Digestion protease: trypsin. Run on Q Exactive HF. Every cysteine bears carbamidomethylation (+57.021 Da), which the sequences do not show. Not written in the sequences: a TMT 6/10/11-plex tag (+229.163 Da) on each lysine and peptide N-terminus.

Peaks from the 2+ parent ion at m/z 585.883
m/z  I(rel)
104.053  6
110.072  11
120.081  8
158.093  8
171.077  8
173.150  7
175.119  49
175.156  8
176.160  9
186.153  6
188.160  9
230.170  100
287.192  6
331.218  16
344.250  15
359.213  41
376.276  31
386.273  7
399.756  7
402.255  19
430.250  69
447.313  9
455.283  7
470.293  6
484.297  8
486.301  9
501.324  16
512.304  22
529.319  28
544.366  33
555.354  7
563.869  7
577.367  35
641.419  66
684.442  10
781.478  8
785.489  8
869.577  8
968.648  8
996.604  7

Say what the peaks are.
y1 +R 175.12; y6 684.44; y7 +T 785.49; b1 +R 386.27; b5^2 399.76; y1-NH3 158.09; b2-NH3 470.29; b5-NH3 781.48; precursor-NH3^2 577.37; tag ion 230.17

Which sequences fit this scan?
* RTPITVVR (confidence 98%)

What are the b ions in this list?
b1 and b5.

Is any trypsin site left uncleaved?
Yes, 1; the enzyme did not cut after R1.

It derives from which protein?
Gelsolin (Gsn, P13020), residues 739 to 746.

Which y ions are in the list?
y1, y6 and y7.